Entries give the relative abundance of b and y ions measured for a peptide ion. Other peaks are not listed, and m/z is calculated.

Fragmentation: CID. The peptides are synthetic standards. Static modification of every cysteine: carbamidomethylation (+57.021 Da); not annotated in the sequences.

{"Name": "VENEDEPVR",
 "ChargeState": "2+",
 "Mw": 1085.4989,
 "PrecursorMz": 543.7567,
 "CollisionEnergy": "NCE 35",
 "mz": [175.119,229.118,274.187,343.161,371.240,429.701,472.204,494.223,500.283,587.231,615.310,716.273,744.352,813.326,858.395,912.395,987.438],
 "RelativeIntensity": [4,27,1,6,31,14,11,7,16,10,28,11,13,1,100,6,5],
 "annotation": ["y1","b2","y2","b3","y3","y7^2","b4","y8^2","y4","b5","y5","b6","y6","b7","y7","b8","y8"]}

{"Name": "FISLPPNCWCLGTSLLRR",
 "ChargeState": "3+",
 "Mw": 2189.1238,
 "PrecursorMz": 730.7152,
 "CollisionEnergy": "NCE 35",
 "mz": [261.160,279.198,331.220,348.192,373.238,444.304,458.290,461.276,538.306,557.388,558.329,631.345,644.420,655.381,711.361,745.468,768.382,769.424,802.489,816.909,865.435,915.573,921.977,929.455,965.493,1008.513,1075.604,1115.534,1261.683,1275.565,1421.714,1535.757],
 "RelativeIntensity": [6,1,2,4,1,3,1,3,1,1,2,3,3,3,3,1,1,1,1,4,100,1,4,1,76,2,1,1,1,1,1,1],
 "annotation": ["b2","y4^2","y2","b3","y6^2","y3","y8^2","b4","y9^2","y4","b5","y10^2","y5","b6","y11^2","y6","y12^2","b7","y7","y13^2","y14^2","y8","y15^2","b8","y16^2","b17^2","y9","b9","y10","b10","y11","y12"]}

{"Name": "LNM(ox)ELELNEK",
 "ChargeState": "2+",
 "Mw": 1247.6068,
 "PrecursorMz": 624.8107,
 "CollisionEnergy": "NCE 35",
 "mz": [228.134,276.155,316.666,373.208,375.170,390.198,437.729,503.282,504.212,511.247,568.269,632.325,745.409,746.339,859.423,874.452,973.466,1021.487,1102.509,1135.530],
 "RelativeIntensity": [24,13,1,14,16,69,1,94,48,100,95,93,82,57,25,96,10,99,10,8],
 "annotation": ["b2","y2","y5^2","y6^2","b3","y3","y7^2","y4","b4","y8^2","y9^2","y5","y6","b6","b7","y7","b8","y8","b9","y9"]}

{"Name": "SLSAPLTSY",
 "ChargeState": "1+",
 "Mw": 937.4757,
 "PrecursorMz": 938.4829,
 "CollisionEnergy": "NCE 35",
 "mz": [269.113,288.155,359.193,370.161,456.245,483.245,569.329,580.298,651.335,670.377,738.367,757.409,851.451],
 "RelativeIntensity": [1,1,1,3,1,1,6,100,16,11,10,14,1],
 "annotation": ["y2","b3","b4","y3","b5","y4","b6","y5","y6","b7","y7","b8","y8"]}

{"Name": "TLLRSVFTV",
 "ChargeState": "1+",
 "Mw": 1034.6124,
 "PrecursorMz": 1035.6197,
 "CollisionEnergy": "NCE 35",
 "mz": [328.223,366.202,465.271,484.324,552.303,571.356,670.425,708.404,817.493,821.488,918.541,934.572],
 "RelativeIntensity": [8,14,2,84,4,33,22,21,54,22,100,14],
 "annotation": ["b3","y3","y4","b4","y5","b5","b6","y6","b7","y7","b8","y8"]}

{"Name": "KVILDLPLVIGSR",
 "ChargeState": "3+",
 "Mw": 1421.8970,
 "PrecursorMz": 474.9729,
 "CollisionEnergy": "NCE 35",
 "mz": [160.090,171.131,175.119,216.632,228.171,262.151,266.166,285.186,319.172,341.255,371.235,390.255,427.777,432.257,446.797,454.339,485.290,496.331,531.325,541.832,552.873,569.366,581.384,598.374,624.900,644.409,682.450,741.462,779.503,892.587,991.655],
 "RelativeIntensity": [1,1,2,9,1,8,8,1,67,6,45,32,3,65,62,9,1,100,31,2,50,6,12,7,5,9,24,4,4,14,11],
 "annotation": ["y3^2","b3^2","y1","y4^2","b2","y2","y5^2","b5^2","y3","b3","y7^2","b7^2","y8^2","y4","b8^2","b4","y9^2","b9^2","y5","y10^2","b10^2","b5","b11^2","y11^2","b12^2","y6","b6","y7","b7","b8","b9"]}

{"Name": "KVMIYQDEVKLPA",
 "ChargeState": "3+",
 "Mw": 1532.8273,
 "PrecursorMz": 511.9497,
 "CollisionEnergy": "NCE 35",
 "mz": [180.109,187.108,214.647,228.171,236.651,264.181,300.192,318.183,328.703,359.211,382.212,386.216,428.287,439.726,450.245,472.295,527.355,531.777,553.781,588.319,617.829,635.359,653.839,656.398,674.371,703.373,722.897,763.417,771.425,878.444,899.483,1007.487,1062.547,1106.555,1234.650],
 "RelativeIntensity": [1,24,1,4,1,2,6,4,2,14,16,10,27,10,11,43,52,20,7,11,17,30,5,18,100,2,3,15,39,6,1,4,1,3,1],
 "annotation": ["b3^2","y2","y4^2","b2","b4^2","y5^2","y3","b5^2","y6^2","b3","b6^2","y7^2","y4","b7^2","y8^2","b4","y5","y9^2","b9^2","y10^2","b10^2","b5","y11^2","y6","b11^2","y12^2","b12^2","b6","y7","b7","y8","b8","y9","b9","b10"]}

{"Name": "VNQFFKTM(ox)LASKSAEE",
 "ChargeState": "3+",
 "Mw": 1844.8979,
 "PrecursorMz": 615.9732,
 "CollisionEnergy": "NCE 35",
 "mz": [214.119,277.103,282.137,342.177,348.140,361.172,417.714,433.232,435.172,489.246,491.232,506.750,541.755,563.267,563.292,598.810,605.803,636.314,642.326,650.299,679.337,706.374,721.336,749.890,752.871,764.409,785.408,816.901,834.420,849.930,865.457,873.922,981.456,1012.492,1082.503,1125.576,1196.613,1210.598,1283.645,1357.667,1411.740],
 "RelativeIntensity": [8,2,1,8,1,1,2,1,1,9,4,5,4,11,11,12,4,7,2,28,64,2,22,2,93,2,13,100,11,43,4,12,1,3,1,1,1,1,1,1,1],
 "annotation": ["b2","y2","y5^2","b3","y3","y7^2","y8^2","b7^2","y4","b4","y9^2","b8^2","y10^2","y5","b9^2","b10^2","y11^2","b5","b11^2","y6","y12^2","b12^2","y7","b13^2","y13^2","b6","b14^2","y14^2","y8","b15^2","b7","y15^2","y9","b8","y10","b9","b10","y11","b11","y12","b12"]}

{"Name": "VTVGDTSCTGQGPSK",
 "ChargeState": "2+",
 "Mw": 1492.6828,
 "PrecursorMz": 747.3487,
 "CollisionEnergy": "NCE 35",
 "mz": [234.145,300.192,331.198,357.213,388.219,461.208,472.240,511.732,516.278,569.246,573.288,573.299,597.756,647.291,660.320,674.347,697.814,820.351,834.377,921.398,921.409,978.420,1022.457,1106.478,1137.484,1163.500,1194.505,1260.552,1293.574,1347.584,1394.622],
 "RelativeIntensity": [1,1,4,3,22,1,8,1,4,3,24,24,7,100,9,17,16,3,26,27,27,4,25,17,10,6,39,2,7,5,1],
 "annotation": ["y2","b3","y3","b4","y4","y9^2","b5","y10^2","y5","y11^2","b6","y6","y12^2","y13^2","b7","y7","y14^2","b8","y8","b9","y9","b10","y10","b11","y11","b12","y12","b13","y13","b14","y14"]}

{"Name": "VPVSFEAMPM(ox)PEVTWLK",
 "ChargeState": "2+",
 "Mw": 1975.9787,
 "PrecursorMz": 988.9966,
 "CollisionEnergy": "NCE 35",
 "mz": [296.197,383.229,446.276,510.265,530.297,547.324,558.792,624.312,646.392,659.340,659.830,724.352,730.377,775.435,797.886,841.402,861.417,872.488,890.936,939.462,958.470,1019.523,1105.506,1116.576,1202.558,1247.616,1318.653,1331.601,1430.669,1447.696,1531.717,1594.764,1681.796,1717.796,1780.865,1830.880,1877.918],
 "RelativeIntensity": [1,1,3,2,2,8,1,2,3,6,6,1,15,2,3,5,31,15,45,10,10,4,7,100,1,27,21,3,10,10,4,4,6,3,2,2,1],
 "annotation": ["b3","b4","y3","y8^2","b5","y4","y9^2","y10^2","y5","b6","y11^2","y12^2","b7","y6","y13^2","y14^2","b8","y7","y15^2","y16^2","b9","y8","b10","y9","b11","y10","y11","b12","b13","y12","b14","y13","y14","b15","y15","b16","y16"]}

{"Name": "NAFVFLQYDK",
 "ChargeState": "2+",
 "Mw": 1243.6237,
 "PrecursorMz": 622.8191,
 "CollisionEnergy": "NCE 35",
 "mz": [186.087,262.140,333.156,407.211,425.203,432.224,456.745,530.279,553.262,565.798,579.293,666.346,692.377,813.414,820.435,912.483,983.499,1059.551,1098.526,1130.588],
 "RelativeIntensity": [5,4,58,1,17,40,1,12,16,4,12,19,11,100,11,79,5,64,5,1],
 "annotation": ["b2","y2","b3","y6^2","y3","b4","y7^2","y8^2","y4","y9^2","b5","y5","b6","y6","b7","y7","b8","y8","b9","y9"]}

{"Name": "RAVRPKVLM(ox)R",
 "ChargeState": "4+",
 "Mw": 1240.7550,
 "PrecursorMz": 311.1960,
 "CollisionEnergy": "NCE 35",
 "mz": [114.576,161.777,164.111,175.119,194.127,218.123,221.472,305.857,307.543,322.154,327.214,331.705,338.880,354.735,362.559,380.231,404.269,435.238,458.281,460.811,483.315,507.816,534.307,534.329,543.334,580.368,662.402,708.463,759.455],
 "RelativeIntensity": [1,1,1,6,1,1,1,1,1,13,3,1,1,100,14,12,18,14,1,2,1,2,3,3,2,1,1,1,1],
 "annotation": ["b2^2","b4^3","b3^2","y1","b5^3","y3^2","y5^3","y7^3","b8^3","y2","b3","y5^2","y8^3","b6^2","y9^3","y6^2","b7^2","y3","y7^2","b8^2","b4","y8^2","y4","b9^2","y9^2","b5","y5","b6","y6"]}

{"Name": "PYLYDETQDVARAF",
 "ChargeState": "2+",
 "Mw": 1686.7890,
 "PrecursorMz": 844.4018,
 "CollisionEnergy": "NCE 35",
 "mz": [237.123,261.123,374.207,393.224,454.235,464.262,537.271,563.330,576.270,652.298,657.802,678.357,714.344,726.344,761.862,781.340,795.875,806.416,882.388,907.463,1010.447,1036.506,1125.474,1151.533,1224.542,1295.579,1314.596,1427.680,1451.680,1522.717,1590.743],
 "RelativeIntensity": [1,17,23,16,1,30,11,29,1,33,1,26,3,73,100,9,2,22,5,34,9,47,22,62,15,12,60,40,2,1,3],
 "annotation": ["y2","b2","b3","y3","y8^2","y4","b4","y5","y10^2","b5","y11^2","y6","y12^2","b12^2","b13^2","b6","y13^2","y7","b7","y8","b8","y9","b9","y10","b10","b11","y11","y12","b12","b13","y13"]}